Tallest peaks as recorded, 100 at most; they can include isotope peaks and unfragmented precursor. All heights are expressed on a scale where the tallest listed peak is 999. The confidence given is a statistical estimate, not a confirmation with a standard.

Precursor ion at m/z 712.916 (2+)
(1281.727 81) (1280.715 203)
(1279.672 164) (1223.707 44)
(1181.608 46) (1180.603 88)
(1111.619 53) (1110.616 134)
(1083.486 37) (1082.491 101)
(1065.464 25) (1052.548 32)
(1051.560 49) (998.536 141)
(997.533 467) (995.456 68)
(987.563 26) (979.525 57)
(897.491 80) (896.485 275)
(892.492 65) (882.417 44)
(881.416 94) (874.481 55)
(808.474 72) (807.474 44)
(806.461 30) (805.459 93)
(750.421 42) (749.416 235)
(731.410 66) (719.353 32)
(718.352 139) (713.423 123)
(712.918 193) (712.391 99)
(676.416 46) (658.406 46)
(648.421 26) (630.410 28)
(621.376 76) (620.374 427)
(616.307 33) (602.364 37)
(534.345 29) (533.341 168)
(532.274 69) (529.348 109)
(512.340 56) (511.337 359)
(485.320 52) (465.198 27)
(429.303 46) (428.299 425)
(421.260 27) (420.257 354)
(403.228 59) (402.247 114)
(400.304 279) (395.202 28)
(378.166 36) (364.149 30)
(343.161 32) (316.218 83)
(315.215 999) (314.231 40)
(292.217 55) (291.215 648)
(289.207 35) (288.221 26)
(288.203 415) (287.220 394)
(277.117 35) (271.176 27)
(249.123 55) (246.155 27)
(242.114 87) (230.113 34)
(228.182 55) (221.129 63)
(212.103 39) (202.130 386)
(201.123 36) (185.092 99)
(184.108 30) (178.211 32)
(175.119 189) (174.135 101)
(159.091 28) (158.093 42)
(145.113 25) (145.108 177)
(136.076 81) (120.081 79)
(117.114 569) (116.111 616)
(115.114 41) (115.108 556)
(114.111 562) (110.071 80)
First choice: [iTRAQ4plex]-GLITFESLEK[iTRAQ4plex]
Conf.: 99%
Formula: C60[13C]6H109N13[15N]2O19
Monoisotopic mass: 1423.8166 Da
Share of listed intensity explained: 78%
Bond coverage: 9 of 9
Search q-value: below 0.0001
Organism: Mus musculus
Annotation:
b2	315.22
y1	291.22
tag reporter	116.11
tag reporter	117.11
tag reporter	114.11
tag reporter	115.11
y7	997.53
y4	620.37
b3	428.30
a2	287.22
b1	202.13
b4-H2O	511.34
y2	420.26
a3	400.30
y6	896.49
y5	749.42
precursor²⁺	712.92
cleaved tag	145.11
y3	533.34
y7 isotope	998.54
y8	1110.62
precursor²⁺ isotope	713.42
y2-H2O	402.25
b4	529.35
a1	174.14
b6	805.46
b2 isotope	316.22
y6 isotope	897.49
immonium F	120.08
y4 isotope	621.38
y5-H2O	731.41
b7	892.49
int(TF-CO)	221.13
y2-NH3	403.23
y7-H2O	979.53
b4-H2O isotope	512.34
b7-H2O	874.48
int(TF)	249.12
y1 isotope	292.22
y8 isotope	1111.62
b5	676.42
b3 isotope	429.30
b5-H2O	658.41
y9	1223.71
y5 isotope	750.42
tag reporter	115.11
y4-H2O	602.36
int(TFE)	378.17
int(SL)	201.12
int(FE)	277.12
b6 isotope	806.46
int(FES)	364.15
y3 isotope	534.35
y2 isotope	421.26
int(TFES)	465.20
a5	648.42
a2 isotope	288.22
b8-H2O	987.56

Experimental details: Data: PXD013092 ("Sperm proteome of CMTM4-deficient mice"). The sample analysed here came from Mus musculus. Recorded for this sample: material: sperm; itraq mix: Cmtm4 knockout and wild type. The protein sample was treated with trypsin for digestion. Which instrument? Q Exactive.